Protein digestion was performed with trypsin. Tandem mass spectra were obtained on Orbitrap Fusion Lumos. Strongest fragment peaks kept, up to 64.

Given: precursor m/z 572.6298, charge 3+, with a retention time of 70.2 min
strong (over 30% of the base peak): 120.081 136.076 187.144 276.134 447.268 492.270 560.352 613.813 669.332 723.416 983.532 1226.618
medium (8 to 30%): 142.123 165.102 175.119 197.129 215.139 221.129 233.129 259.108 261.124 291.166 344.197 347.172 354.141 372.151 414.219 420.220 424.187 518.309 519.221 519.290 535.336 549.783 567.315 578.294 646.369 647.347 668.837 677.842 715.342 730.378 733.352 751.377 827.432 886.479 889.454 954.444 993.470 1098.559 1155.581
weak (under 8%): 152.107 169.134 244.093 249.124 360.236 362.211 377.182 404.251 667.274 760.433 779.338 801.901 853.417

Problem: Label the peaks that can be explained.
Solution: imm. F 120.08, imm. Y 136.08, y1 175.12, a2 187.14, b2-H2O 197.13, b2 215.14, TF-CO internal 221.13, PY-CO internal 233.13, AGD internal 244.09, TF internal 249.12, PY internal 261.12, FQ internal 276.13, b3-H2O 344.20, FQA internal 347.17, y2 360.24, b3 362.21, QAGD internal 372.15, TFQ internal 377.18, PYY internal 424.19, y3 447.27, y7++ 492.27, y8++ 549.78, y4 560.35, y9++ 578.29, y10++ 613.81, y11-H2O++ 668.84, y11-NH3++ 669.33, y11++ 677.84, b7-H2O 715.34, y5 723.42, b7 733.35, y12++ 751.38, y13++ 801.90, y6 886.48, y7 983.53, b9 993.47, y8 1098.56, y9 1155.58, y10 1226.62

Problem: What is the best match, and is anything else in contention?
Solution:
1. LTFQAGDPYYISK(cam)R, 90%

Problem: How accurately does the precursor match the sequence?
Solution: Error -0.2 ppm vs. calculated m/z 572.6299.